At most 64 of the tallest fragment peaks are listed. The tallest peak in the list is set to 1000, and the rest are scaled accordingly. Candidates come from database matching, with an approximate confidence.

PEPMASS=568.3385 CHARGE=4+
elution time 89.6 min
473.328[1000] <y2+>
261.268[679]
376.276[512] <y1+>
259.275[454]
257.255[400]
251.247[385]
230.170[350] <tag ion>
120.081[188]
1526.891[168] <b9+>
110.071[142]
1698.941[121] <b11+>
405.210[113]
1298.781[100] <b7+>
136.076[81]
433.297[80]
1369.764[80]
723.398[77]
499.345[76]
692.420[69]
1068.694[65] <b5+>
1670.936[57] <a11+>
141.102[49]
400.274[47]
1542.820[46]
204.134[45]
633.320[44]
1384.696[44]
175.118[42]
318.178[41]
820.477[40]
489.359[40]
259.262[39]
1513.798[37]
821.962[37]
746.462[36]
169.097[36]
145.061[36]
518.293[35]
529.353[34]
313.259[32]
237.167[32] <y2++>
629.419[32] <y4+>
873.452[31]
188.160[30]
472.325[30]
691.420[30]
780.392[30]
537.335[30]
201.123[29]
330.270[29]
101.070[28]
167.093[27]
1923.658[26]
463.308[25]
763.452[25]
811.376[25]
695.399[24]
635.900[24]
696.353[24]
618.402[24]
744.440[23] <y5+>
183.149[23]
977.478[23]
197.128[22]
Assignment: [TMT6plex]-K[TMT6plex]RPLDTEIDN[Deamidated]GVPK[TMT6plex] [98%]
Calculated monoisotopic mass: 2269.3250 Da; Precursor error: -0.1 ppm; Explained intensity: 37%; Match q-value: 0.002; Taxon: Mytilus galloprovincialis; Precursor neutral mass: 2269.325 Da

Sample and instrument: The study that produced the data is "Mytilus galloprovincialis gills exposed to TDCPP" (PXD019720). The analysed material came from Mytilus galloprovincialis. Sample details: run type: fraction series; material: gills; mixed conditions: control, solvent control (acetone) and TDCPP 10 µg/L at 7 and 28 days; extract: high pH reversed-phase peptide fraction; fraction: fraction 4. The sample was digested using trypsin. Spectra from LTQ Orbitrap Elite.